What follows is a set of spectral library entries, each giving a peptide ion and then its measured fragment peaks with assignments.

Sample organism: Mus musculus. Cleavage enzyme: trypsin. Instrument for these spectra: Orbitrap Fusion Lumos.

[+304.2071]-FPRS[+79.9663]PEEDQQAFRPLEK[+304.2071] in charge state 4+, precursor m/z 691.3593
120.080 2 Imm-F
230.170 4
305.214 4 intact tag
388.287 3
395.753 1 y4++
424.287 2 a1
451.319 8 y1
452.282 11 b1
574.808 1
580.362 3 y2
616.326 2
619.337 3
631.332 1
705.436 8 b3
723.446 2
746.462 2
751.379 1
757.430 2
764.473 3
774.457 29 b4-H3PO4
790.498 11 y4
792.467 3
825.766 2
830.101 2
844.439 6 a4
847.439 1
868.433 1
872.434 15 b4
937.989 2
1000.551 2 b6-H3PO4
1031.007 1
1070.535 2 a6
1088.496 2
1098.530 3 b6
1102.499 1
1164.584 1
1164.633 1
1164.703 2 y7
1167.089 4
1168.590 6
1170.089 1
1173.086 5
1177.099 25
1183.090 2
1227.573 3 b7
1244.621 6 b8-H3PO4
1262.634 5
1264.699 9
1292.761 2 y8
1318.718 1
1324.587 1 b8-H2O
1342.597 7 b8
1380.728 2
1403.803 3 y9-NH3
1420.821 16 y9
1470.656 1 b9
1535.847 6 y10
1571.774 2 b11-H3PO4
1598.716 3 b10
1664.891 7 y11
1717.832 2
1735.864 15
1776.915 1 y12-NH3
1794.935 2
1874.947 3 b13-H3PO4
1890.984 31 y13
1892.964 2
1960.001 3 y14-H3PO4
2059.012 2
2077.015 4
2214.129 2
2232.135 4
2262.124 1
2279.153 4
2331.111 2
2362.176 3
2368.193 8
2373.203 7
2376.182 2
2379.185 7
2385.198 2
2397.185 1
2401.203 2
2418.257 3
2435.270 5
2454.283 2
2491.294 18
2509.314 100
2527.326 46
2534.286 3
2536.310 5
2553.313 4
2589.276 8
2606.291 22
2629.404 1
2646.423 6
2664.435 54
2683.449 39
2744.397 5
2762.411 35 precursor
Conf.: almost certain

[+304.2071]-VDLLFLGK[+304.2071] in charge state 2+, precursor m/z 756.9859
110.071 8
112.075 3
114.497 3
120.077 5
120.080 97 Imm-F
136.075 12
137.059 3
141.146 3
152.056 11
152.813 3
155.081 4
157.825 3
159.062 4
159.076 4
166.086 5
167.081 6
169.097 4
171.076 3
173.149 4
174.461 3
175.118 7
177.102 4
181.060 4
181.580 16
183.149 5
187.374 4
195.076 4
199.071 8
199.107 5
208.538 4
212.102 6
213.087 5
227.102 11
229.118 5 DL internal
230.170 38
232.176 9
233.164 4
235.107 4
241.081 5
243.382 4
247.091 6
248.194 8
281.112 8
296.087 5
304.483 3
305.214 36 intact tag
323.225 9
342.202 5 DLL internal
347.684 4
348.256 6
364.757 4
376.251 9
376.287 14 a1
388.287 17
390.302 8
403.233 4
404.282 30 b1
418.298 8
446.053 4
451.320 61 y1
455.265 4
489.333 4
493.175 4
498.262 4
504.821 6
508.341 53 y2
519.309 51 b2
522.357 6
548.372 6
564.401 11
590.382 5
597.336 17
600.402 6
604.397 7 a3
618.414 6
621.425 28 y3
632.393 43 b3
661.857 6
666.991 4
682.860 5
689.449 10
696.369 5
717.481 11 a4
739.276 5
742.558 5
745.477 59 b4
768.492 32 y4
818.397 4
864.551 9 y5-NH3
881.577 11 y5
892.545 44 b5
915.547 4
994.661 13 y6
1005.630 18 b6
1062.650 7 b7
1109.688 11 y7
1283.799 14
1352.830 9
1356.840 100
1374.221 4
Conf.: almost certain